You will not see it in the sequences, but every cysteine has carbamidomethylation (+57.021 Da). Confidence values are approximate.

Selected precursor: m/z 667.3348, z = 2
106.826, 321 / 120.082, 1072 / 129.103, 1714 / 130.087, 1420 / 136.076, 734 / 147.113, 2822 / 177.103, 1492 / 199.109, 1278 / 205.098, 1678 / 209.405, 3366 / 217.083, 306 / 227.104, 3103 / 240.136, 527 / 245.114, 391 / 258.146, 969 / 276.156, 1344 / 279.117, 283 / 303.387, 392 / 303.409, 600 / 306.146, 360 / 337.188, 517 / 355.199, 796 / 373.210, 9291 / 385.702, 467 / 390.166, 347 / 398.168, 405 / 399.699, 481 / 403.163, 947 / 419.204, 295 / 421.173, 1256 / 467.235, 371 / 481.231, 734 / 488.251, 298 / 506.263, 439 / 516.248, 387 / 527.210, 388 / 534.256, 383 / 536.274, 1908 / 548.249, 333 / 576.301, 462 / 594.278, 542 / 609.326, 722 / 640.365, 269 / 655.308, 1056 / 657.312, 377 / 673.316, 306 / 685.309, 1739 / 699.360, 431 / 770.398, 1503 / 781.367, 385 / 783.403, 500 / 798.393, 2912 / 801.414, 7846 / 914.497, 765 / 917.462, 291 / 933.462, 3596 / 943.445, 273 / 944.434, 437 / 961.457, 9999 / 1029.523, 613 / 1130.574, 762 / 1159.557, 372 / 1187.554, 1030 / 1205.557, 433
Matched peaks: 120.082 is Imm-F, 129.103 is y1-H2O, 130.087 is y1-NH3, 136.076 is Imm-Y, 147.113 is y1, 199.109 is PE-CO internal, 227.104 is PE internal, 258.146 is y2-H2O, 276.156 is y2, 355.199 is y3-H2O, 373.210 is y3, 390.166 is YPE internal, 399.699 is b6(2+), 419.204 is b3, 481.231 is b7(2+), 536.274 is y4, 548.249 is b4, 594.278 is b9(2+), 657.312 is a5, 685.309 is b5, 770.398 is a6, 781.367 is b6-NH3, 798.393 is b6, 933.462 is a7, 943.445 is b7-H2O, 944.434 is b7-NH3, 961.457 is b7, 1159.557 is a9, 1187.554 is b9
Ranking:
1. FDREHLYPEK (0.99)
PTMs: none
Elemental formula: C61H88N16O18
Calculated mass: 1332.6463 Da
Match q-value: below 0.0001
Measured neutral mass: 1332.655 Da
Residues the ladder does not order: F1-R3

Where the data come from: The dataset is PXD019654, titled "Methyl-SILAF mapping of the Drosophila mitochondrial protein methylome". Sample origin: Drosophila melanogaster. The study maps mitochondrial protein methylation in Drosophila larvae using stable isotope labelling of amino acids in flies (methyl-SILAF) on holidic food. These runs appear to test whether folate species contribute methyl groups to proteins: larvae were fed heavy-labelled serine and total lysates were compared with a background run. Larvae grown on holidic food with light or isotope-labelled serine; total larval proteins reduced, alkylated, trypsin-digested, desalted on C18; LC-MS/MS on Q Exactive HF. Enzyme: trypsin. The fragments were produced by HCD.